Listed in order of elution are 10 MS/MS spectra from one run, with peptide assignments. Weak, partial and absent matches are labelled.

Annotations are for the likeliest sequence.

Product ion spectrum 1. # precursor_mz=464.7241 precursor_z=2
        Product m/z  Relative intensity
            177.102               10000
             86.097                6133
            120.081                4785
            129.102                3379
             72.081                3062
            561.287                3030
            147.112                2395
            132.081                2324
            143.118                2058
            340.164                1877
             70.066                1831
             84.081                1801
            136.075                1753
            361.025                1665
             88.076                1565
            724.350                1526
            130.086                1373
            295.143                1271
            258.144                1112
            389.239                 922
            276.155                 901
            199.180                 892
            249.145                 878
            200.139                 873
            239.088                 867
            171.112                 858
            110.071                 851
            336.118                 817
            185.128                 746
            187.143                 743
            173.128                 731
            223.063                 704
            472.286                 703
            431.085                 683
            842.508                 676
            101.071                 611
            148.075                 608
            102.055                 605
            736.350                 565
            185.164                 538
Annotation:
y1 147.112
y2 276.155
y3 389.239
y5 561.287
y6 724.350
y1-H2O 129.102
y1-NH3 130.086
y2-H2O 258.144
a1 177.102
a2 340.164
int. YGD 336.118
imm. K-NH3 84.081
imm. L/I 86.097
imm. E 102.055
imm. F 120.081
imm. Y 136.075
Candidate: [Carbamidomethyl]-FYGDLEK, 75%
Observed mass: 927.434 Da

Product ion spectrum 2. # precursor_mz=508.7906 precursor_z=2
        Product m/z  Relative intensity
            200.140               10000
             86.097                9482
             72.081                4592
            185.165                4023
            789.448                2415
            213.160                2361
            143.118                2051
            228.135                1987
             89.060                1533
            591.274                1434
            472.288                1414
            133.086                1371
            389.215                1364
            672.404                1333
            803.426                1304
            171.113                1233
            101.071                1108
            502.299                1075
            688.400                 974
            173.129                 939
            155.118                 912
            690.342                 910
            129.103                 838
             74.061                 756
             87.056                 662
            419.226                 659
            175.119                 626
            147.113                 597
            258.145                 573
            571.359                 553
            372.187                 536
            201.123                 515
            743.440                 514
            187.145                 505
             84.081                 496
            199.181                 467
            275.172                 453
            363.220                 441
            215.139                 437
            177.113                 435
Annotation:
y1 147.113
y2 275.172
y3 389.215
y4 502.299
y6 688.400
y7 789.448
b2 228.135
y1-H2O 129.103
y2-NH3 258.145
y3-NH3 372.187
a1 87.056
a2 200.140
int. VI-CO 185.165
int. LT-CO 187.145
int. VI 213.160
int. LT 215.139
imm. V 72.081
imm. T 74.061
imm. K-NH3 84.081
imm. L/I 86.097
imm. Q 101.071
Candidate: [Carbamidomethyl]-GLTSVINQK, 70%
Observed mass: 1015.567 Da

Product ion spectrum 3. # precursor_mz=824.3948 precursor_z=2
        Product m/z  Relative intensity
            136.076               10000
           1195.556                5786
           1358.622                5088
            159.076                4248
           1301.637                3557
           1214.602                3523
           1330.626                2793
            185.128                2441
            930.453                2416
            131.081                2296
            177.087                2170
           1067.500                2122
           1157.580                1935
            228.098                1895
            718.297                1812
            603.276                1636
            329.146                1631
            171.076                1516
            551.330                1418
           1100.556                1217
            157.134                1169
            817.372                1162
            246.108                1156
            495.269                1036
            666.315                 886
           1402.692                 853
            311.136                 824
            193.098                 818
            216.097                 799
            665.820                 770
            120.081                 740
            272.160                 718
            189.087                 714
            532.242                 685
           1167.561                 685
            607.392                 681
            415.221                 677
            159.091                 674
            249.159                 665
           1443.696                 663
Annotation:
y2 177.087
y7 718.297
y8 817.372
y9 930.453
y11 1100.556
y12 1157.580
y13 1214.602
y14 1301.637
y15 1402.692
b2 159.076
b3 246.108
b12 1067.500
b14 1195.556
b15 1358.622
y3-H2O 272.160
b3-H2O 228.098
b4-H2O 329.146
a2 131.081
a14 1167.561
a15 1330.626
int. LA-CO 157.134
int. ST-H2O 171.076
int. LA 185.128
int. ST 189.087
imm. Y 136.076
Candidate: SASTSGGGILVDAGYLAS + a sodium ion in place of a proton (+21.982 Da) (site open), 90%
Observed mass: 1646.775 Da

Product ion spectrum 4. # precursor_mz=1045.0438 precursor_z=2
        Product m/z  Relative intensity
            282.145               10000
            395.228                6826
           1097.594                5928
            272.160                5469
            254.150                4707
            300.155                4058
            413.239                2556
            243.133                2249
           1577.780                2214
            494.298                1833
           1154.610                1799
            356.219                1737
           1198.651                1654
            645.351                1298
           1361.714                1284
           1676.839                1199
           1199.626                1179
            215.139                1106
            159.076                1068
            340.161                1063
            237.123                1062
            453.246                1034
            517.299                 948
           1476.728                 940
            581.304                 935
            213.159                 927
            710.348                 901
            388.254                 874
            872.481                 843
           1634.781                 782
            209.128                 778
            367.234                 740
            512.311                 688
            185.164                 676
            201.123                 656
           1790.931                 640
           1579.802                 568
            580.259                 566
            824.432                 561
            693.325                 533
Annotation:
y3 388.254
y4 517.299
y5 645.351
y7 872.481
y9 1097.594
y10 1198.651
y11 1361.714
y12 1476.728
y13 1577.780
y14 1676.839
b2 300.155
b3 413.239
b4 512.311
b2-H2O 282.145
b3-H2O 395.228
b4-H2O 494.298
a1 159.076
a2 272.160
int. IV-CO 185.164
int. VT 201.123
int. IV 213.159
int. EL-CO 215.139
int. EL 243.133
int. PQN 340.161
int. PQNL 453.246
int. PQNLQ 581.304
int. PQNLQE 710.348
Candidate: E[Carbamidomethyl]IIVTDYTPQNLQELQK, 35%; or [Carbamidomethyl]-EIIVTDYTPQNLQELQK, 15%
The fragments leave the site open.
Observed mass: 2088.073 Da

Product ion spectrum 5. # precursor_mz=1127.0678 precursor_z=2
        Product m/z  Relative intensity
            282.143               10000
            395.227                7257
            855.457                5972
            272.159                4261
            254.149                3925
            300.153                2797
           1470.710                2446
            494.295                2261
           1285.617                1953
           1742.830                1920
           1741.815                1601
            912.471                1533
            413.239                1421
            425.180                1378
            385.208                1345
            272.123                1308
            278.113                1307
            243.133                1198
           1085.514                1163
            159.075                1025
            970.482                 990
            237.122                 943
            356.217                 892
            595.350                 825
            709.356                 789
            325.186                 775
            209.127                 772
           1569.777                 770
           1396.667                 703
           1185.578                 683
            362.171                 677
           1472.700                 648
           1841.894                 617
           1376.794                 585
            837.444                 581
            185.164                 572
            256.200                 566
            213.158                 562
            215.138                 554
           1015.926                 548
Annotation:
y4 494.295
y5 595.350
y7 855.457
y8 970.482
y9 1085.514
y11 1285.617
y13 1470.710
y14 1569.777
y16 1741.815
b2 300.153
b3 413.239
y7-H2O 837.444
y12-NH3 1396.667
b2-H2O 282.143
b3-H2O 395.227
b16-NH3 1742.830
a1 159.075
a2 272.159
int. LV-CO 185.164
int. LV 213.158
int. VGD 272.123
int. PYT 362.171
int. LVGD 385.208
int. PYTTFV 709.356
Candidate: [Carbamidomethyl]-EILVGDVGQTVDDPYTTFVK, 40%; or E[Carbamidomethyl]ILVGDVGQTVDDPYTTFVK, 20%
The fragments leave the site open.
Observed mass: 2252.121 Da

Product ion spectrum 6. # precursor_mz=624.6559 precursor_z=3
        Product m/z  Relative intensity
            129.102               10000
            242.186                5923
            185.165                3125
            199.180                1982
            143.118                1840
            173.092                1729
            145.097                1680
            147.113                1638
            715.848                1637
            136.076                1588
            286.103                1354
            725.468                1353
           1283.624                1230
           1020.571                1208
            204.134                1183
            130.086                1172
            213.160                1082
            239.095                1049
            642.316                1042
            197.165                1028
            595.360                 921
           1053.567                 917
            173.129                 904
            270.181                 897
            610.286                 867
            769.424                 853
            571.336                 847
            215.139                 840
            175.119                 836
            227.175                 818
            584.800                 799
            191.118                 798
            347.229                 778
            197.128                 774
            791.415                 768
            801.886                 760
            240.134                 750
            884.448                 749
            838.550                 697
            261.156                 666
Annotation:
y1 147.113
y3 347.229
y11 1283.624
y11(2+) 642.316
y12(2+) 715.848
y14(2+) 801.886
b2 270.181
y1-NH3 130.086
a1 129.102
a2 242.186
int. TA-CO 145.097
int. TA 173.092
int. IT-H2O 197.128
int. IT 215.139
Candidate: [Carbamidomethyl]-VITAFNDDLNHLDSLK, 35%
Observed mass: 1870.946 Da

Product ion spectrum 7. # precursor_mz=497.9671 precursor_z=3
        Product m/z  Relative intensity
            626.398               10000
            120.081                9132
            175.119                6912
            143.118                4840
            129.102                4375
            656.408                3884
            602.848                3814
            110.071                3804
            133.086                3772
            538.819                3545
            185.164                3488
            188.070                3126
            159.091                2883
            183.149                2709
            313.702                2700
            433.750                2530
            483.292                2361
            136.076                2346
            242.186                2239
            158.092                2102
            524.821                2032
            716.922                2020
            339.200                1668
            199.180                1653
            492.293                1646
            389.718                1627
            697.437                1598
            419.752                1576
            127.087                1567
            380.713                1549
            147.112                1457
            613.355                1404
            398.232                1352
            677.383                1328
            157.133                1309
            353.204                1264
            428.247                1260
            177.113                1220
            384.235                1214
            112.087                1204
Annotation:
y1 175.119
y5 626.398
y5(2+) 313.702
y6 697.437
b6(2+) 398.232
b7(2+) 433.750
b9(2+) 538.819
b10(2+) 602.848
y1-NH3 158.092
b2-NH3 353.204
b5-NH3 677.383
b6-NH3(2+) 389.718
parent-NH3(3+) 492.293
int. PIQ 339.200
imm. R-NH3 112.087
Candidate: [Carbamidomethyl]-RRPLNTAPIQLR, 35%
Observed mass: 1490.879 Da

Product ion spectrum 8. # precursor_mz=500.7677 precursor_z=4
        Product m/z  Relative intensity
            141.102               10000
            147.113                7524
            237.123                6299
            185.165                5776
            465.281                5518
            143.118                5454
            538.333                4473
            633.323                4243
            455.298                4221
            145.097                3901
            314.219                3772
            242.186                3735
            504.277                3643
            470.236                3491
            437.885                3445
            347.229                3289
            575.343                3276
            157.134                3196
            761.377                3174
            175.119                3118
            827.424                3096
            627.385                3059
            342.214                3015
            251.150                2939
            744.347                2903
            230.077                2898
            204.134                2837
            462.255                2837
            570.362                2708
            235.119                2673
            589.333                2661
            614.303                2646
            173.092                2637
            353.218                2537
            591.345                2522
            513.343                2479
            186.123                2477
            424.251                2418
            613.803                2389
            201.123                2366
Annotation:
y1 147.113
y3 347.229
y4 462.255
y5 575.343
b1 186.123
b5 570.362
b14(2+) 827.424
y2-H2O 242.186
b13-NH3(2+) 761.377
Candidate: [Carbamidomethyl]-KVITAFNDDLNHLDSLK, 20%; or KVITAFNDDLNH[Carbamidomethyl]LDSLK, 10%
The fragments leave the site open.
Observed mass: 1999.042 Da

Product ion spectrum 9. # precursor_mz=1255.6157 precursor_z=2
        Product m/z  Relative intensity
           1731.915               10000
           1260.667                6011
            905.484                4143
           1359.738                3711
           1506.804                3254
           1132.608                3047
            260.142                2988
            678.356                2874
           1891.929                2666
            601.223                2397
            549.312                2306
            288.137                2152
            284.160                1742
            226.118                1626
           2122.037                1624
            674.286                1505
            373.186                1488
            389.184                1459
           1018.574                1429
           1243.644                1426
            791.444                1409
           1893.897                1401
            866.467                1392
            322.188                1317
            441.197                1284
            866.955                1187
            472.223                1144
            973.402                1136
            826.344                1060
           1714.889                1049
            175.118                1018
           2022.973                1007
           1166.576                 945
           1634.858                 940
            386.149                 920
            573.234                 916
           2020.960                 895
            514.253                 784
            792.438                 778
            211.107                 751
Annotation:
y1 175.118
y2 322.188
y4 549.312
y5 678.356
y6 791.444
y7 905.484
y8 1018.574
y9 1132.608
y10 1260.667
y11 1359.738
y12 1506.804
y13 1634.858
y14 1731.915
y14(2+) 866.467
y15 1891.929
y17 2122.037
b2 288.137
b3 389.184
y10-NH3 1243.644
y14-NH3 1714.889
b4-H2O 472.223
a2 260.142
int. PQ 226.118
int. PQF 373.186
int. C[Carbamidomethyl]PQ 386.149
Candidate: [Carbamidomethyl]-MVTTEC[Carbamidomethyl]PQFVQNINIENLFR, 65%
Observed mass: 2509.217 Da

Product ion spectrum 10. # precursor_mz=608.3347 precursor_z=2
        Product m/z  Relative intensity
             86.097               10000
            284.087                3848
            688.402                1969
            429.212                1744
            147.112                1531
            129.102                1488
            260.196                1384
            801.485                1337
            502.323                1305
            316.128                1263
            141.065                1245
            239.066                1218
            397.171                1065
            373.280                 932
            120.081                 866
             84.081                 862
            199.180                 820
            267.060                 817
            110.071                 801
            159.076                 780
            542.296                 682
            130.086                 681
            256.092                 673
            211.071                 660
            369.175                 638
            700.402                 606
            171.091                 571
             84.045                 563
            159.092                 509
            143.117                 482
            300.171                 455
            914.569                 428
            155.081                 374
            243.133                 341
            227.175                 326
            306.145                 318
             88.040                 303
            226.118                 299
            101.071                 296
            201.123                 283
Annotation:
y1 147.112
y2 260.196
y3 373.280
y4 502.323
y5 688.402
y6 801.485
y7 914.569
y1-H2O 129.102
y1-NH3 130.086
b2-H2O 284.087
b3-H2O 397.171
a1 159.076
int. LI-CO 199.180
int. LI 227.175
int. EI 243.133
int. IW 300.171
int. WE 316.128
int. IWE 429.212
int. LIWE 542.296
imm. E-H2O 84.045
imm. K-NH3 84.081
imm. L/I 86.097
imm. D 88.040
imm. W 159.092
Candidate: [Carbamidomethyl]-EDLIWEILK, 40%; or ED[Carbamidomethyl]LIWEILK, 20%; or E[Carbamidomethyl]DLIWEILK, 15%
The fragments leave the site open.
Observed mass: 1214.655 Da

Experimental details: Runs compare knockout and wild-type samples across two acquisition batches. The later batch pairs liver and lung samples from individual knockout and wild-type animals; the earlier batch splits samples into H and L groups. Recorded for this sample: genotype: wild type; material: lung. Digestion: trypsin. Fragmentation mode: HCD.